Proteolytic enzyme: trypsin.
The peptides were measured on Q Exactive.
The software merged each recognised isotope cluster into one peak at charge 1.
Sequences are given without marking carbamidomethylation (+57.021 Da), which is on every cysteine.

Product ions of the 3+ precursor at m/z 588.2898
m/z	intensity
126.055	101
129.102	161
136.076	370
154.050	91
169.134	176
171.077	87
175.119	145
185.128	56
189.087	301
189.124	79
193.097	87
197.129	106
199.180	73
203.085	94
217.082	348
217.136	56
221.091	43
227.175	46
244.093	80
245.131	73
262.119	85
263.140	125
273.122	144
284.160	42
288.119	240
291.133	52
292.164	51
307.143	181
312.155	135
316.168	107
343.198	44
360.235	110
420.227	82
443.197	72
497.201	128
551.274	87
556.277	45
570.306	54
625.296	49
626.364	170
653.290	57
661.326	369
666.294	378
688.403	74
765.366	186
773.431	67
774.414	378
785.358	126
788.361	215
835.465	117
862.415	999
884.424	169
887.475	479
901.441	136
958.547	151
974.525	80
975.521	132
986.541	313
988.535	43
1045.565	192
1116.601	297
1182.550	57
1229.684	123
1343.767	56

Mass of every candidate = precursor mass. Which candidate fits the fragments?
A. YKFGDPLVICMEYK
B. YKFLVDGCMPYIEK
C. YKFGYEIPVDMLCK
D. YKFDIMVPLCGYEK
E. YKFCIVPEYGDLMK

Answer: C
Compare the matched b and y ions: 1 for A, 1 for B, 8 for C, 1 for D and 1 for E.

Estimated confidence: confident
Explained peaks:
129.102: y1-H2O
136.076: imm Y
292.164: b2
307.143: y2
312.155: internal PVD
420.227: y3
443.197: internal PVDM
497.201: internal FGYE
556.277: internal PVDML
625.296: y10-H2O^2+
666.294: y5
765.366: y6
788.361: b6
862.415: y7
884.424: b7-NH3
901.441: b7